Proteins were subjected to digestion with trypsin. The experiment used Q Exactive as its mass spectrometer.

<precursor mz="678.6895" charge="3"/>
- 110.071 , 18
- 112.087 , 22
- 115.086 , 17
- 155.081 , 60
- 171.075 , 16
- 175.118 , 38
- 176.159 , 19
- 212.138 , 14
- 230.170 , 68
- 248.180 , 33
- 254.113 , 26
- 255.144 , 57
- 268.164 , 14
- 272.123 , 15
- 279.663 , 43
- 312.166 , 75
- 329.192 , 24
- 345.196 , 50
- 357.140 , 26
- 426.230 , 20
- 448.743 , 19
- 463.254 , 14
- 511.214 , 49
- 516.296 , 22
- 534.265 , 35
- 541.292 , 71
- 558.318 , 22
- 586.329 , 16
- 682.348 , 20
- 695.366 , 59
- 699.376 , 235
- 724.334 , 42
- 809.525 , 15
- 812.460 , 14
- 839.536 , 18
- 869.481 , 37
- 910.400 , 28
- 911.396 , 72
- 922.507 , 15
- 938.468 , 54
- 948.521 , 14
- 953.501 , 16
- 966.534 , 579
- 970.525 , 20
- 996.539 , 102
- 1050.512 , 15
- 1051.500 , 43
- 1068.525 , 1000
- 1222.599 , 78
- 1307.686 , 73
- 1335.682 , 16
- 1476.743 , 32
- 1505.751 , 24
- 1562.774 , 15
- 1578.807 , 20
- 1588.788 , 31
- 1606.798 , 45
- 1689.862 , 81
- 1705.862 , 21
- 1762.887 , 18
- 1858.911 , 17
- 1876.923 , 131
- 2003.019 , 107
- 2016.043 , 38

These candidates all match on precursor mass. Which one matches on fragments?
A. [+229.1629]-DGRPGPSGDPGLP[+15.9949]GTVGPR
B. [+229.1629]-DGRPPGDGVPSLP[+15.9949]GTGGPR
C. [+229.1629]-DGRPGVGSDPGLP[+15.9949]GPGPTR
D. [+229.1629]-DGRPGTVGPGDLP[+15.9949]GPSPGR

The answer is A.

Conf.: high
Annotation: 112.087 imm. R-17; 155.081 internal PG; 171.075 internal P[+15.9949]G; 175.118 y1; 230.170 tag ion; 254.113 internal P[+15.9949]GT-18; 255.144 y2-17; 268.164 internal PGL; 272.123 internal P[+15.9949]GT; 279.663 b3(2+); 312.166 y3-17; 329.192 y3; 345.196 b1; 357.140 internal PSGD; 448.743 b7(2+); 511.214 internal PGPSGD; 558.318 b3; 586.329 y6; 682.348 y7-17; 695.366 b5-17; 699.376 y7; 812.460 y8; 869.481 y9; 948.521 y10-18; 953.501 b8; 966.534 y10; 1050.512 b9-18; 1051.500 b9-17; 1068.525 b9; 1222.599 b11; 1307.686 a12; 1335.682 b12; 1476.743 y16; 1505.751 b14; 1578.807 a15; 1588.788 b15-18; 1606.798 b15; 1689.862 y18; 1705.862 b16; 1762.887 b17